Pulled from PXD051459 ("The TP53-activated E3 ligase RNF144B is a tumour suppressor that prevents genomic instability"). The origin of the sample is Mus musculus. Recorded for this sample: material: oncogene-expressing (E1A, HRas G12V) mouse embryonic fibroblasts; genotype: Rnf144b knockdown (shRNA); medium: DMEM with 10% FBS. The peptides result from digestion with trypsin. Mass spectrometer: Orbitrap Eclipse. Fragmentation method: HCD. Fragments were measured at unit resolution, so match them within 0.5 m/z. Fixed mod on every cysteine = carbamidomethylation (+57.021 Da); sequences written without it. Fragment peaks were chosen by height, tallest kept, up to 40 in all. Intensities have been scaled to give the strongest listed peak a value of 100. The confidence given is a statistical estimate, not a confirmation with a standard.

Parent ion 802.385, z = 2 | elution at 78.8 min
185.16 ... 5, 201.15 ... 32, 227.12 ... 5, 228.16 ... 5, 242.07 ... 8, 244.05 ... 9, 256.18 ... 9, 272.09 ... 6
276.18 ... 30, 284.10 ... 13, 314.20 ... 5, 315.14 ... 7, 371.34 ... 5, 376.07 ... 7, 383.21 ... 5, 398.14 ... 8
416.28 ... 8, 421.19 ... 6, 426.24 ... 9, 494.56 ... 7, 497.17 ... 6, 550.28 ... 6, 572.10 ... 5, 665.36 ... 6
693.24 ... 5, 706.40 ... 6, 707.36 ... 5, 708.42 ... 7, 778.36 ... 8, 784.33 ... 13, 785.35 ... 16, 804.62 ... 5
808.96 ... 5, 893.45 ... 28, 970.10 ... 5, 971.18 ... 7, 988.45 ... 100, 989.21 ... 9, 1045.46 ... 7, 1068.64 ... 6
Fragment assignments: 988.45 (y8), 201.15 (b2), 244.05 (a3), 426.24 (b5-H2O), 778.36 (y6), 416.28 (a5), 421.19 (y3), 665.36 (y5), 550.28 (y4), 497.17 (b6-H2O)
Call: SIAGDATPLLDEMDR
ID confidence: almost certain
Monoisotopic mass: 1602.7559 Da | Matched intensity: 43% | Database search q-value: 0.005 | Precursor neutral mass: 1602.755 Da